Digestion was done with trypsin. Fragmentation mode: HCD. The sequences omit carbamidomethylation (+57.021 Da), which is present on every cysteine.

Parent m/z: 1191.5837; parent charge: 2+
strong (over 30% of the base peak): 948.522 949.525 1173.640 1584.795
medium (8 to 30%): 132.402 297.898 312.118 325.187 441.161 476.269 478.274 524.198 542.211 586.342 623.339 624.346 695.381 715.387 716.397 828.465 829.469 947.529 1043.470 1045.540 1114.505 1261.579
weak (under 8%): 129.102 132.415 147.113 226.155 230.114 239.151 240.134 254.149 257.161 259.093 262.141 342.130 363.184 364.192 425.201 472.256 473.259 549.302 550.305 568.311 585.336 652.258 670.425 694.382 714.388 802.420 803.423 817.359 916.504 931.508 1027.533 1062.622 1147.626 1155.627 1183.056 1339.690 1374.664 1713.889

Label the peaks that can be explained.
1584.795 (y13); 1043.470 (y8); 524.198 (b5-H2O); 1261.579 (y10); 542.211 (b5); 1114.505 (y9); 441.161 (b4); 312.118 (b3); 425.201 (y3); 129.102 (y1-H2O); 1374.664 (y11); 1339.690 (b12); 147.113 (y1); 1183.056 (p-NH3^2); 652.258 (b6-H2O); 262.141 (y2)

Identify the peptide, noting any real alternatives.
(-17.03)-QAEETQKPIIFAPETYQYDK
Match confidence: very strong
Other contenders: none found

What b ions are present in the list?
b3, b4, b5 and b12.

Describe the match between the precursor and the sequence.
Against the calculated m/z of 1191.5786, the error is +4.3 ppm.